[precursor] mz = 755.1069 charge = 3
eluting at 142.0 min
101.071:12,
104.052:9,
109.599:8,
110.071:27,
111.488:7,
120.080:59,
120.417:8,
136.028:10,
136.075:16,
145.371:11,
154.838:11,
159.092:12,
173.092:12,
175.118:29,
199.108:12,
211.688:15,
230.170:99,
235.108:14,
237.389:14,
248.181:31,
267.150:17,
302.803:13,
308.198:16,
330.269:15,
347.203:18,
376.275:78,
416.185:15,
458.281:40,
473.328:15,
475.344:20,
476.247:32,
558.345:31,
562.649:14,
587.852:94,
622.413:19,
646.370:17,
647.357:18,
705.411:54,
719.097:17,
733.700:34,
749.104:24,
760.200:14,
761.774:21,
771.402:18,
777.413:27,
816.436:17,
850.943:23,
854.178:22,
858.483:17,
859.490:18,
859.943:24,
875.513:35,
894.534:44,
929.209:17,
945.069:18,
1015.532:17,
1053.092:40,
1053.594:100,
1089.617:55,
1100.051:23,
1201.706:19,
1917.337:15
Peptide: (+229.16)-GTGLFIGVDLIK(+229.16)DEATR
Estimated confidence: probable
PTMs: a TMT 6/10/11-plex tag on the N-terminus and a TMT 6/10/11-plex tag on K12
Error: -0.0 ppm
Bonds covered: 7 of 16
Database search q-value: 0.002
Source protein: 5-phosphohydroxy-L-lysine phospho-lyase (PHYKPL, A0ABI7ZHG5)
Position in protein: 489-505
Organism: Felis catus
Residues the ladder does not order: G1-L4, I6-G7, V8-D9, L10-D13, A15-T16
Fragment assignments: {"tag ion": 230.170, "y8(2+)": 587.852, "immonium F": 120.080, "b9": 1089.617, "b5": 705.411, "b13(2+)": 894.534, "b7": 875.513, "y4": 476.247, "b4": 558.345, "y1": 175.118, "prec-18(3+)": 749.104, "y3": 347.203}

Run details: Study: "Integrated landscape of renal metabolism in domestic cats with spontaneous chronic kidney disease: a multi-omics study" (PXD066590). Species sampled: Felis catus. Sample details: material: kidney medulla. enzyme=trypsin. Acquired on Orbitrap Fusion Lumos.